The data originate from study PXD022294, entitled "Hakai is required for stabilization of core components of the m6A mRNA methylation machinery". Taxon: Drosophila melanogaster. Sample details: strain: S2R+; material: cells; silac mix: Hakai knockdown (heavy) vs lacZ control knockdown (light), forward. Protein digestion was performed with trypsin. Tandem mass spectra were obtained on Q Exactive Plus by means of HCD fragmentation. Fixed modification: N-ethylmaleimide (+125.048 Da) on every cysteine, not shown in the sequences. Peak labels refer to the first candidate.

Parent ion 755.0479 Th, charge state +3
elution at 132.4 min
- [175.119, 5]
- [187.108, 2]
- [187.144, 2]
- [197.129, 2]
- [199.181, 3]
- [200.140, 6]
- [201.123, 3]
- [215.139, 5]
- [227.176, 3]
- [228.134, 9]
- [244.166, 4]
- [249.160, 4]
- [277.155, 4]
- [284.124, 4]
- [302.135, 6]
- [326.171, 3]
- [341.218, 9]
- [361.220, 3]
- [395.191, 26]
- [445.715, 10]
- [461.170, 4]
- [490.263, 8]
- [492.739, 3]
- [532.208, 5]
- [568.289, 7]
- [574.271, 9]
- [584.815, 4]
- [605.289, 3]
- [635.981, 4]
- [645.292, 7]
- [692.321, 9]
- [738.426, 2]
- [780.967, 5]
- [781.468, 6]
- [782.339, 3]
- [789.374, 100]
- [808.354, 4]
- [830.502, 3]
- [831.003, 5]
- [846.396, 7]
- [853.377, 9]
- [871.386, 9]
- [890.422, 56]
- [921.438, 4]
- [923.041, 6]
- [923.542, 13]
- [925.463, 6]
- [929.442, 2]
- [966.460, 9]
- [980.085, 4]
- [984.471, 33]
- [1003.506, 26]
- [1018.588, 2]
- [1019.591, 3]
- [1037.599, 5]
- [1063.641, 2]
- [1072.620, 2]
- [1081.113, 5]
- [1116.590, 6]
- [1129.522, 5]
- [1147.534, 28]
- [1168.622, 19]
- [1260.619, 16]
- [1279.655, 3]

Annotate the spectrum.
175.119 (y1); 187.108 (SV internal); 187.144 (IT-28 internal); 197.129 (IT-18 internal); 199.181 (LI-28 internal); 215.139 (IT internal); 227.176 (LI internal); 249.160 (IY-28 internal); 277.155 (IY internal); 361.220 (y3); 395.191 (y7^2+); 445.715 (y8^2+); 461.170 (PTM[Oxidation]D internal); 490.263 (y4); 532.208 (PTM[Oxidation]DA internal); 605.289 (y5); 645.292 (PTM[Oxidation]DAI internal); 692.321 (y6); 782.339 (b7-18); 789.374 (y7); 853.377 (b8-18); 871.386 (b8); 890.422 (y8); 966.460 (b9-18); 984.471 (b9); 1003.506 (y9); 1116.590 (y10); 1129.522 (b10-18); 1147.534 (b10); 1260.619 (b11); 1279.655 (y11)

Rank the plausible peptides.
EPLPTM[Oxidation]DAIYLITPSDESVR (prob. 99%)

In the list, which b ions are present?
b8, b9, b10 and b11.